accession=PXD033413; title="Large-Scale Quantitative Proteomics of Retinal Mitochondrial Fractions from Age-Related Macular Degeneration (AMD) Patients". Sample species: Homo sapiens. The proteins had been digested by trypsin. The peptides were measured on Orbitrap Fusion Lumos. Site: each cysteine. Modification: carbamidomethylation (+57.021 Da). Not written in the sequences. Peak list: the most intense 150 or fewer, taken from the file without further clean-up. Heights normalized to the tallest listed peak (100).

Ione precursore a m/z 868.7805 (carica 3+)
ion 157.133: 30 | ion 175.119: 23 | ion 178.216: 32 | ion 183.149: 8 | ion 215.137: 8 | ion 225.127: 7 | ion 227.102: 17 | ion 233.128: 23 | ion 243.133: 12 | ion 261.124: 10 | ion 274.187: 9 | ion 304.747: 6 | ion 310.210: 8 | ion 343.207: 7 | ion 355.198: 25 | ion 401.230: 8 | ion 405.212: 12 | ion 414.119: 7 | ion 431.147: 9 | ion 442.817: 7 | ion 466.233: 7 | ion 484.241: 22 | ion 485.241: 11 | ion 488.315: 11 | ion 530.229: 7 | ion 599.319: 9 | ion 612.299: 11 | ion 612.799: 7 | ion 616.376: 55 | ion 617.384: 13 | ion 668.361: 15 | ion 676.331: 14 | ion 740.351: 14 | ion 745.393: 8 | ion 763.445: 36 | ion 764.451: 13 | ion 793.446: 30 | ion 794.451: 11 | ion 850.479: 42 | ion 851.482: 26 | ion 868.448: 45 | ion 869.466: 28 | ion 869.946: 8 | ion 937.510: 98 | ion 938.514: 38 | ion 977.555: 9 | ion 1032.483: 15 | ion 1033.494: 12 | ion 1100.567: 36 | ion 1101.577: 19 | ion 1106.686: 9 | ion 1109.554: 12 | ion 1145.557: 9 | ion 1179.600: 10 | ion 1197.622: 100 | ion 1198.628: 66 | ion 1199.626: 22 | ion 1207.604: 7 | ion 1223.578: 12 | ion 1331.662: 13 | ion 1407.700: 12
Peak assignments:
  175.12 y1
  274.19 y2
  488.32 y4
  616.38 y6
  763.45 y7
  850.48 y8
  937.51 y9
  1100.57 y10
  1197.62 y11
  599.32 y11++
  668.36 b6
  977.56 b9
  1407.70 b13
  1179.60 y11-H2O
  157.13 a2
  215.14 internal TL
  227.10 internal PE
  233.13 internal PY-CO
  261.12 internal PY
  310.21 internal PLV
  355.20 internal PEK
  484.24 internal PEKE
  485.24 internal PEKE 13C
  617.38 y6 13C
  764.45 y7 13C
  851.48 y8 13C
  938.51 y9 13C
  1101.58 y10 13C
  1198.63 y11 13C
  1199.63 y11 13C2
Ranking:
* ALPEKEPLVSDNNPYSSFGATLVR [secure, 99%]
Modifications: none; Precursor error: -1.3 ppm; Explained intensity: 68%; Order taken from the database: A1-E6, P7-V9, S10-N13, G19-A20, T21-L22